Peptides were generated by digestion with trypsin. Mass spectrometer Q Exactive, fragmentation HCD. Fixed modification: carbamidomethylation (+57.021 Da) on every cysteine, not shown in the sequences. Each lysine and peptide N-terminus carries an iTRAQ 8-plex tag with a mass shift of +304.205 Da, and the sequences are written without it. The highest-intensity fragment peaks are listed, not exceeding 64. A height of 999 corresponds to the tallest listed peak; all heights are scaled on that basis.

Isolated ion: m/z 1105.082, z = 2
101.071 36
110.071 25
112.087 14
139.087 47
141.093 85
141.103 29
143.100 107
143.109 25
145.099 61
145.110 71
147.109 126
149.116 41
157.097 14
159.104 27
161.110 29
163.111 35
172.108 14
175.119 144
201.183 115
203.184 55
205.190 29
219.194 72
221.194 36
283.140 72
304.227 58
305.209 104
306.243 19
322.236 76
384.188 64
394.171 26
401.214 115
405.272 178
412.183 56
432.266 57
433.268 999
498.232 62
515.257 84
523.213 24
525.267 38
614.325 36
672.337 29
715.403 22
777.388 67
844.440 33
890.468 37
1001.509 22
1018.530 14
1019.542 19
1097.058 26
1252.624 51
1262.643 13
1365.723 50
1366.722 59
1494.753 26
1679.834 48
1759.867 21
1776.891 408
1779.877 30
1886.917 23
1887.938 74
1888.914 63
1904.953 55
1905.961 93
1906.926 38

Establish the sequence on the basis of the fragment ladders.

The precursor m/z of 1105.082 at charge 2+ translates to a neutral mass of 2208.149 Da.

y ions in order from the C-terminus, measured from water plus a proton (19.018):
y1 175.119: +156.101 = R
y3 401.214: +226.095 = maybe E + P; order not shown
y4 515.257: +114.043 = N
y5 614.325: +99.068 = V
y6 777.388: +163.063 = Y
y7 890.468: +113.080 = L/I
y8 1018.530: +128.062 = Q
y10 1252.624: +234.094 = maybe A + Y, or F + S, or H + P; order not shown
y11 1365.723: +113.099 = L/I
y12 1494.753: +129.030 = E
y14 1679.834: +185.081 = maybe A + N, or G + Q; order not shown
y15 1776.891: +97.057 = P
What is left from the last y ion to MH+: 432.27 = Q with the terminal +304.21

From a start of one proton (1.007), the b ions read from the N-terminal end:
b1 433.268: +432.261 = Q with the terminal +304.21
b? 715.403: +282.135 = a stretch of undetermined residues
b? 844.440: +129.037 = E

Together the steps give QP<gap 185.081>EL<gap 234.094>QLYVN<gap 226.095>R, with each open stretch written as its mass. L stands for leucine or isoleucine, which have the same mass.

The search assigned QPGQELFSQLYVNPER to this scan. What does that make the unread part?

- GQ: calculated 185.080, observed 185.081
- FS: calculated 234.100, observed 234.094
- PE: calculated 226.095, observed 226.095
Calculated mass 2208.148 Da; observed 2208.149 Da.

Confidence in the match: near certain
Explained peaks:
101.071  imm(Q)
112.087  imm(R-NH3)
175.119  y1
283.140  int. PGQ
305.209  intact tag
384.188  y3-NH3
401.214  y3
405.272  a1
412.183  int. PGQE
433.268  b1
498.232  y4-NH3
515.257  y4
525.267  int. PGQEL
614.325  y5
672.337  int. PGQELF
715.403  b4
777.388  y6
844.440  b5
890.468  y7
1001.509  y8-NH3
1018.530  y8
1252.624  y10
1365.723  y11
1366.722  y11 isotope
1494.753  y12
1679.834  y14
1759.867  y15-NH3
1776.891  y15